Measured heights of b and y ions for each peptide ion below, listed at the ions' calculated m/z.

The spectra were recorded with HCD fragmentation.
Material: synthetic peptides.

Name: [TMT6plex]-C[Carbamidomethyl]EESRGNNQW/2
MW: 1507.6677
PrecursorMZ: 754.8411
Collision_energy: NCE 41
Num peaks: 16
205.097 11 y1
390.201 53 b1
446.213 18 b5^2
519.243 75 b2
531.745 9 b7^2
588.767 23 b8^2
648.286 100 b3
652.796 20 b9^2
735.318 55 b4
861.396 61 y7
891.419 6 b5
948.441 10 b6
990.439 33 y8
1062.484 13 b7
1119.481 33 y9
1176.526 13 b8

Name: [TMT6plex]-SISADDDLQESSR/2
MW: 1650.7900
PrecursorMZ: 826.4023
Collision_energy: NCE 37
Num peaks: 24
175.119 46 y1
262.151 12 y2
317.202 94 b1
349.183 50 y3
430.286 43 b2
478.226 11 y4
517.318 31 b3
588.355 17 b4
606.284 9 y5
703.382 37 b5
719.368 100 y6
818.409 36 b6
834.395 47 y7
933.436 82 b7
949.422 32 y8
1046.520 17 b8
1064.449 7 y9
1135.486 8 y10
1174.579 8 b9
1222.518 21 y11
1303.621 4 b10
1335.602 9 y12
1390.654 1 b11
1477.686 8 b12

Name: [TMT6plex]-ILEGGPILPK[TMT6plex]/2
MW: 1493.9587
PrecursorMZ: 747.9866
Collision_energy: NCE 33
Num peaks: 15
343.254 34 b1
376.276 7 y1
456.338 20 b2
473.328 100 y2
585.381 27 b3
586.413 18 y3
642.402 10 b4
699.424 19 b5
796.549 13 y5
853.571 6 y6
909.561 33 b7
910.592 20 y7
1022.645 47 b8
1039.635 12 y8
1152.719 20 y9

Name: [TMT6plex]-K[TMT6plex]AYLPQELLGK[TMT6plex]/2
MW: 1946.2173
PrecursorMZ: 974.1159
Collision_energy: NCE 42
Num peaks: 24
376.276 34 y1
433.297 78 y2
516.336 2 b5^2
546.381 34 y3
580.366 14 b6^2
587.428 100 b1
644.887 12 b7^2
645.387 4 y9^2
658.465 70 b2
659.465 30 y4
701.429 1 b8^2
788.508 9 y5
821.529 81 b3
916.567 2 y6
934.613 40 b4
1013.619 35 y7
1031.665 1 b5
1126.703 4 y8
1159.724 5 b6
1288.767 9 b7
1289.767 6 y9
1360.804 3 y10
1401.851 3 b8
1514.935 1 b9

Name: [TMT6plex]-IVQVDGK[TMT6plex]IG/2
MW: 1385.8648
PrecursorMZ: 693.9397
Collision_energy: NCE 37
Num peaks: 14
343.254 83 b1
442.323 43 b2
546.381 9 y3
570.381 47 b3
599.882 35 b7^2
603.403 100 y4
656.424 17 b8^2
669.450 19 b4
718.430 41 y5
784.477 61 b5
817.498 32 y6
841.498 7 b6
945.557 36 y7
1044.625 67 y8

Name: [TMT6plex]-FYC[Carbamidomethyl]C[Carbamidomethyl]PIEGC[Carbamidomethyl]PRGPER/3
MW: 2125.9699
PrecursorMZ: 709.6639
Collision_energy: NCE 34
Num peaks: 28
175.119 100 y1
304.162 2 y2
307.672 1 y5^2
356.198 16 y6^2
377.239 41 b1
401.214 7 y3
436.214 2 y7^2
458.236 35 y4
464.725 91 y8^2
529.246 6 y9^2
540.302 34 b2
585.788 1 y10^2
634.314 26 y11^2
711.390 4 y6
714.330 13 y12^2
794.345 15 y13^2
835.378 6 b11^2
860.363 53 b4
863.889 2 b12^2
875.877 24 y14^2
912.415 12 b13^2
928.442 8 y8
957.416 2 b5
976.936 23 b14^2
1057.484 2 y9
1070.500 5 b6
1199.543 7 b7
1267.621 2 y11

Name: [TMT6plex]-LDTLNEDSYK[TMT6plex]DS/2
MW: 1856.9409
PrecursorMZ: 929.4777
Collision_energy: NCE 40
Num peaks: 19
343.254 29 b1
458.281 100 b2
559.329 40 b3
578.335 19 y3
672.413 18 b4
741.398 14 y4
786.456 15 b5
819.443 3 b10^2
828.430 27 y5
876.956 4 b11^2
943.457 8 y6
1030.525 24 b7
1072.500 4 y7
1117.557 7 b8
1186.542 5 y8
1280.621 2 b9
1299.627 2 y9
1400.674 3 y10
1515.701 2 y11

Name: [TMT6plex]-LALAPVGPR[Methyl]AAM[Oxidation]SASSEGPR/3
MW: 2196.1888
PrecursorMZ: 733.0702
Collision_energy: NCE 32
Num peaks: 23
165.100 15 y3^2
175.119 14 y1
272.172 6 y2
329.193 100 y3
343.254 89 b1
414.291 51 b2
458.236 4 y4
527.375 45 b3
545.268 7 y5
559.866 12 b9^2
595.385 4 b10^2
598.413 96 b4
632.300 6 y6
703.337 19 y7
783.455 5 b14^2
790.369 6 y8
794.534 19 b6
800.399 17 y16^2
835.918 8 y17^2
851.555 14 b7
892.460 4 y18^2
935.009 25 b17^2
963.519 7 b18^2

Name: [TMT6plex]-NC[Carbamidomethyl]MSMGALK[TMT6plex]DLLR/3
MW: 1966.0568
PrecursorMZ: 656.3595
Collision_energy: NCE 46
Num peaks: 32
175.119 92 y1
288.203 13 y2
344.213 39 b1
401.287 100 y3
437.290 2 y5^2
493.832 1 y6^2
504.244 63 b2
516.314 12 y4
529.350 1 y7^2
557.861 3 y8^2
623.381 3 y9^2
635.284 30 b3
666.897 3 y10^2
722.316 42 b4
726.382 3 b9^2
732.417 1 y11^2
783.896 22 b10^2
812.433 1 y12^2
853.357 12 b5
873.572 3 y5
896.980 3 b12^2
910.378 28 b6
981.415 21 b7
986.656 2 y6
1057.693 2 y7
1094.499 7 b8
1114.715 8 y8
1245.755 5 y9
1332.787 9 y10
1451.757 1 b9
1463.828 2 y11
1623.858 1 y12